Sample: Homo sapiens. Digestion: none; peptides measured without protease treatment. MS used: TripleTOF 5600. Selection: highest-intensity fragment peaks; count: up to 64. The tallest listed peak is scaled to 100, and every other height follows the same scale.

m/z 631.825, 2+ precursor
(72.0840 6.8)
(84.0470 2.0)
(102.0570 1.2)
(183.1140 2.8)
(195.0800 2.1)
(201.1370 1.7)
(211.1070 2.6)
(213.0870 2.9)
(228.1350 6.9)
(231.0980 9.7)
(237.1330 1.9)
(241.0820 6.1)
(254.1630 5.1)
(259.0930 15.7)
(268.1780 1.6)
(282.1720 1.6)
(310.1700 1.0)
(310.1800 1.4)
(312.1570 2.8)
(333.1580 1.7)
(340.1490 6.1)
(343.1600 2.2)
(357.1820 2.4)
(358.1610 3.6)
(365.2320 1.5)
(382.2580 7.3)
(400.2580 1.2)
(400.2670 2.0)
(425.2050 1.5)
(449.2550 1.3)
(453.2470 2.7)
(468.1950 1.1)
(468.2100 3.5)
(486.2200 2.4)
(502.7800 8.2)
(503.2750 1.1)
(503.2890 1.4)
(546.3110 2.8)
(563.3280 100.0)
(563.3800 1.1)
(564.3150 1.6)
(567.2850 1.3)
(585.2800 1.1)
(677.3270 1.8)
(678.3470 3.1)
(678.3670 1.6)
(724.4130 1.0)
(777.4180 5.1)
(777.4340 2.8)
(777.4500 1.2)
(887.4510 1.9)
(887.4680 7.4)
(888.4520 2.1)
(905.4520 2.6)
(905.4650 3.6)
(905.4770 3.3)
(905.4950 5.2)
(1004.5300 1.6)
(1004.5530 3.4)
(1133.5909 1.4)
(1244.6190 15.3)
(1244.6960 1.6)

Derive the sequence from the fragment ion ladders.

The precursor's neutral mass is 1261.635 Da, given m/z 631.825 and charge 2+.

y ions read from the C-terminal end; the starting point is water plus a proton (19.018):
y2 310.1800: +291.1622 = possibly K + Y (order not shown)
y4 563.3280: +253.1480 = possibly P + R (order not shown)
y5 678.3470: +115.0190 = D
y6 777.4180: +99.0710 = V
y7 905.4770: +128.0590 = Q
y8 1004.5530: +99.0760 = V
y9 1133.5909: +129.0379 = E
Subtract the last y ion from the whole peptide (MH+): 129.05 = E

b ions in order from the N-terminus, measured from a proton (1.007):
b2 259.0930: +258.0857 = possibly E + E
b3 358.1610: +99.0680 = V
b4 486.2200: +128.0590 = Q
b5 585.2800: +99.0600 = V

Sequence with mass gaps: EEVQVD<gap 253.1480><gap 291.1622>.

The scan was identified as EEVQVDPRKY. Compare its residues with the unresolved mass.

PR weighs 253.154, for the gap of 253.1480.
KY weighs 291.158, for the gap of 291.1622.
The peptide's calculated mass is 1261.630 Da.

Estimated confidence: very high
Fragment annotation: 563.33: y_4 | 259.09: b_2 | 231.10: a_2 | 502.78: y_8(2+) | 887.47: y_7-H2O | 382.26: int(PRK) | 228.14: int(VQ) | 340.15: b_3-H2O | 241.08: b_2-H2O | 777.42: y_6 | 254.16: int(PR) | 358.16: b_3 | 468.21: b_4-H2O | 1004.55: y_8 | 905.48: y_7 | 678.35: y_5 | 213.09: int(DP) | 312.16: int(VDP) | 546.31: y_4-NH3 | 453.25: y_7(2+) | 486.22: b_4 | 343.16: int(QVD) | 888.45: y_7-NH3 | 310.18: y_2 | 1133.59: y_9 | 567.29: b_5-H2O | 449.26: y_3-NH3 | 585.28: b_5